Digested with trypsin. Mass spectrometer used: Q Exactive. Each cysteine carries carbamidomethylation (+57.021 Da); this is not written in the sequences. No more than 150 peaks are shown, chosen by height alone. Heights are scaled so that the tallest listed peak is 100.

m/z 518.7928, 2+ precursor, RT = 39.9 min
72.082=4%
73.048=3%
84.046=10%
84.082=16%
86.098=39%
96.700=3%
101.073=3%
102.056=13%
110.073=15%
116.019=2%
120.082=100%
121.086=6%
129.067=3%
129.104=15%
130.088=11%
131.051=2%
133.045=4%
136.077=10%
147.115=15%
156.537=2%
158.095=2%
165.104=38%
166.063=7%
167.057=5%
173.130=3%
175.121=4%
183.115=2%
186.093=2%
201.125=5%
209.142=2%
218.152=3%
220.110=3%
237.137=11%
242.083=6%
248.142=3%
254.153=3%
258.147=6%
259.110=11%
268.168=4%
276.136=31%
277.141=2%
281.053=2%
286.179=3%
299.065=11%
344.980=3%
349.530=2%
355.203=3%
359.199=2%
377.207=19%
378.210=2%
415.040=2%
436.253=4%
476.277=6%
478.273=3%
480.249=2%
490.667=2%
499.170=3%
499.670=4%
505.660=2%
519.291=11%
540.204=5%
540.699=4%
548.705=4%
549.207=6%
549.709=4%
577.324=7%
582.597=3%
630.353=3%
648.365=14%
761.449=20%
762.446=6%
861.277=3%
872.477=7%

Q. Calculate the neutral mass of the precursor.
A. That works out to 1035.571 Da: (m/z − 1.00728) × 2.

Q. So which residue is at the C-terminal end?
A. Lysine, i.e. K.

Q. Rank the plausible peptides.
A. FQIATVTEK
How sure: confident, 99%

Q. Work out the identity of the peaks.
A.
ion	m/z
immonium V	72.082
immonium E-H2O	84.046
immonium K-NH3	84.082
immonium L/I	86.098
immonium Q	101.073
immonium E	102.056
immonium F	120.082
immonium F isotope	121.086
y1-H2O	129.104
y1-NH3	130.088
y1	147.115
TV-CO internal	173.130
TV-H2O internal	183.115
TV internal	201.125
a2	248.142
y2-H2O	258.147
b2-NH3	259.110
IAT-H2O internal	268.168
b2	276.136
b2 isotope	277.141
IAT internal	286.179
y3-H2O	359.199
y3	377.207
y3 isotope	378.210
y8-H2O^2	436.253
y4	476.277
y5	577.324
y6-H2O	630.353
y6	648.365
y7	761.449
y7 isotope	762.446
y8-NH3	872.477